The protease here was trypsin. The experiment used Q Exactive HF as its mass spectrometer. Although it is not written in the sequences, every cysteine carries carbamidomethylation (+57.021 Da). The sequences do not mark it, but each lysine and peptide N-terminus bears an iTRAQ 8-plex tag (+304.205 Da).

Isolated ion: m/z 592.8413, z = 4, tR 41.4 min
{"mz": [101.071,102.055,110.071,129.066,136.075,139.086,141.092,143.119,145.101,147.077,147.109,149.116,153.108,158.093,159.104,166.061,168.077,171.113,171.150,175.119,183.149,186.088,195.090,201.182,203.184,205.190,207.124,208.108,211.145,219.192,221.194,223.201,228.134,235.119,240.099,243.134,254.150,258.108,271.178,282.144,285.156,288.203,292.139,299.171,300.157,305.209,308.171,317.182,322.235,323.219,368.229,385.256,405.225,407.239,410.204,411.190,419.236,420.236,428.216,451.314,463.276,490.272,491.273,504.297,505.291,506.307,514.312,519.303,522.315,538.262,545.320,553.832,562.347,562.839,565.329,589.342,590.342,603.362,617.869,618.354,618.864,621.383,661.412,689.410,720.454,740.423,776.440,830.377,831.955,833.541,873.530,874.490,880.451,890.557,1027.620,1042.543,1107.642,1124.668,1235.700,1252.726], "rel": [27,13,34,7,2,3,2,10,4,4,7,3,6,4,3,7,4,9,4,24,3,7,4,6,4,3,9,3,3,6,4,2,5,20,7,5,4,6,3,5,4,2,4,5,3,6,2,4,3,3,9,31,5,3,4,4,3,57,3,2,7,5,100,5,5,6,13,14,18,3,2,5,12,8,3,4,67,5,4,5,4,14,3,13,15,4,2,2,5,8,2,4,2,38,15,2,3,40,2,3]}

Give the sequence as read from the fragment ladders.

The precursor, m/z 592.8413 with charge state 4+, has neutral mass 2367.336 Da.

The y series is read from the C-terminus and starts from water plus a proton (19.018):
y1 175.119: +156.101 = R
y2 288.203: +113.084 = L/I
y3 385.256: +97.053 = P
y4 522.315: +137.059 = H
y5 621.383: +99.068 = V
y6 720.454: +99.071 = V
y7 833.541: +113.087 = L/I
y8 890.557: +57.016 = G
y9 1027.620: +137.063 = H
y10 1124.668: +97.048 = P
y11 1252.726: +128.058 = Q
Remaining mass between the last y ion and MH+: 1115.62 = an open gap

b series, N-terminal end first, starting from the mass of a proton (1.007):
b1 420.236: +419.229 = a mass that would fit D, after taking off the terminal +304.21
b2 491.273: +71.037 = A
b3 590.342: +99.069 = V
b4 689.410: +99.068 = V
b6 874.490: +185.080 = perhaps A + N, or G + Q (order unknown)

The complement of y 1252.726 lies 242.13 from b 874.490: perhaps E + L/I (order unknown)

These steps get as far as <gap 419.229>AVV<gap 185.080><gap 242.13>QPHGLVVHPLR, leaving the gaps open. Mass does not tell L from I, so L stands for either.

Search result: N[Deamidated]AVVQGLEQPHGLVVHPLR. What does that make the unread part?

419.229 Da is [iTRAQ8plex]-N[Deamidated], whose residues add up to 419.232.
185.080 Da is QG, whose residues add up to 185.080.
242.13 Da is LE, whose residues add up to 242.127.
Total: 2367.333 Da calculated, 2367.336 Da from the precursor.

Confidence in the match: near certain
Peak labels: 175.12 y1+; 288.20 y2+; 385.26 y3+; 522.32 y4+; 621.38 y5+; 720.45 y6+; 833.54 y7+; 890.56 y8+; 1027.62 y9+; 514.31 y9++; 1124.67 y10+; 562.84 y10++; 1252.73 y11+; 776.44 y14++; 420.24 b1+; 491.27 b2+; 590.34 b3+; 689.41 b4+; 874.49 b6+; 158.09 y1-NH3+; 271.18 y2-NH3+; 368.23 y3-NH3+; 505.29 y4-NH3+; 873.53 y8-NH3+; 1107.64 y10-NH3+; 1235.70 y11-NH3+; 618.35 y11-NH3++; 831.96 y15-NH3++; 463.28 a2+; 562.35 a3+; 143.12 AV-CO internal; 171.11 AV internal; 183.15 PL-CO internal; 186.09 QG internal; 195.09 HG internal; 207.12 PH-CO internal; 211.15 PL internal; 228.13 VQ internal; 235.12 PH internal; 240.10 EQ-H2O internal; 243.13 LE internal; 258.11 EQ internal; 282.14 GLE-H2O internal; 285.16 VQG internal; 292.14 PHG internal; 299.17 QGL internal; 300.16 GLE internal; 308.17 HGL internal; 405.23 PHGL internal; 407.24 HGLV internal; 428.22 QGLE internal; 603.36 PHGLVV internal; 101.07 immonium Q; 102.06 immonium E; 110.07 immonium H